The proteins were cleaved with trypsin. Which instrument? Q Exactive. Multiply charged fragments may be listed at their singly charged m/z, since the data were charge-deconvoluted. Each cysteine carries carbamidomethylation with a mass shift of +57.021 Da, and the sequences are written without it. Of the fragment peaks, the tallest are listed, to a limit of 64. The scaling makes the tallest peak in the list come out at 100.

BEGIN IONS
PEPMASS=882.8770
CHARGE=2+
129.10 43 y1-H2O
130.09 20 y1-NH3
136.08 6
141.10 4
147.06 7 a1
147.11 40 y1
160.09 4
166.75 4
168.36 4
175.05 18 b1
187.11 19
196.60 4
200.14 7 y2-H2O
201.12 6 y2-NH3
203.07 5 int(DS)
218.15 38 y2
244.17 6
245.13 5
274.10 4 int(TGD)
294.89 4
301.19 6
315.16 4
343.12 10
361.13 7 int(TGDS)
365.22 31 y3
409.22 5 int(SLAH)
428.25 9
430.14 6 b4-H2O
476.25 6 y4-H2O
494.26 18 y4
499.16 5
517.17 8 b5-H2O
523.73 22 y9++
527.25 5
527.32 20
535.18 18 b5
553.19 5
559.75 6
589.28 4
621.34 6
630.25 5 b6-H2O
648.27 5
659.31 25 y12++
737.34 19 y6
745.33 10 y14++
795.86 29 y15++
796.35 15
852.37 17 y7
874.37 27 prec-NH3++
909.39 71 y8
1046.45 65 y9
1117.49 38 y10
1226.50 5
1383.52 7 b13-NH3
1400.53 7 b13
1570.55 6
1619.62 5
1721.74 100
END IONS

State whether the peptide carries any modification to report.
Yes. Modification entry: carbamylation on the N-terminus.

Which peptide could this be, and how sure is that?
[Carbamyl]-MTGDSLAHGDQDEFAK
Confidence: 0.90

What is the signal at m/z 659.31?
m/z 659.31 is labelled y12++, which refers to the last 12 residues (SLAHGDQDEFAK), charge 2+.

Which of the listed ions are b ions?
b1, b5 and b13.

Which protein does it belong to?
Calponin-homology (CH) domain-containing protein (NEMVEDRAFT_v1g244220, A7SC03), residues 34 to 49.

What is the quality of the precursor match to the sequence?
Expected m/z 882.8783; deviation -1.5 ppm.